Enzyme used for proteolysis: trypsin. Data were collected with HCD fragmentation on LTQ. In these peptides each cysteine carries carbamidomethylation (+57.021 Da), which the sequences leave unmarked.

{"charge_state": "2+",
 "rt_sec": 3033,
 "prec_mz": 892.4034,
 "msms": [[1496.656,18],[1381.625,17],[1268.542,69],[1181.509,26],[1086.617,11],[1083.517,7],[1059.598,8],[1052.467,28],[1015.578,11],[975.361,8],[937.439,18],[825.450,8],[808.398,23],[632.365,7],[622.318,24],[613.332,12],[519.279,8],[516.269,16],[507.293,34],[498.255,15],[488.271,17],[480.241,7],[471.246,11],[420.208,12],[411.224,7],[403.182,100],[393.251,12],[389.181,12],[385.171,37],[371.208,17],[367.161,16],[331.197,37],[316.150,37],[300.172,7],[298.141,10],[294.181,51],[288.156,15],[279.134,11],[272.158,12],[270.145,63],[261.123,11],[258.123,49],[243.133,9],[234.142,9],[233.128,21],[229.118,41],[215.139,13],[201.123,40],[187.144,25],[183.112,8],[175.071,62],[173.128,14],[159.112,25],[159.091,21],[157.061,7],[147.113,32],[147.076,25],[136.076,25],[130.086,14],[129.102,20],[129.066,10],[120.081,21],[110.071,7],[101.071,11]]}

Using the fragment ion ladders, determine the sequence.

Neutral mass 1782.792 Da (precursor m/z 892.4034, 2+).

Stepping through the y ions from the C-terminus, beginning from water plus a proton (19.018):
y1 147.113: +128.095 = K
y2 294.181: +147.068 = F
y3 393.251: +99.070 = V
y4 507.293: +114.042 = N
y5 622.318: +115.025 = D
y6 808.398: +186.080 = W
y7 937.439: +129.041 = E
y8 1052.467: +115.028 = D
y9 1181.509: +129.042 = E
y10 1268.542: +87.033 = S
y11 1381.625: +113.083 = L/I
y12 1496.656: +115.031 = D
From the last y ion to the intact peptide (MH+): 287.14 = a gap (could be M + R, or T + W, in either order)

b ions in order from the N-terminus, measured from a proton (1.007):
b2 175.071: +174.064 = possibly S + S
b3 288.156: +113.085 = L/I
b4 403.182: +115.026 = D
b5 516.269: +113.087 = L/I

Putting the steps together: [174.064]LDLSEDEWDNVFK. This is not a full sequence. L is written for L/I.

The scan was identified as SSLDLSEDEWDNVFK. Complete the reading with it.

Gap 174.064 -> SS (174.064)
Its calculated mass is 1782.795 Da, and the precursor gives 1782.792.

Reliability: almost certain, 99%
Annotated peaks:
403.182  b4
1268.542  y10
270.145  b3-H2O
175.071  b2
294.181  y2
229.118  internal LD
201.123  internal SL
316.150  internal SLD
385.171  b4-H2O
507.293  y4
147.113  y1
1052.467  y8
1181.509  y9
147.076  a2
622.318  y5
808.398  y6
159.091  imm W
120.081  imm F
129.102  y1-H2O
937.439  y7
1496.656  y12
488.271  a5
1381.625  y11
516.269  b5
288.156  b3
498.255  b5-H2O
173.128  internal SL-CO
130.086  y1-NH3
393.251  y3
298.141  internal SLD-H2O
183.112  internal SL-H2O
157.061  b2-H2O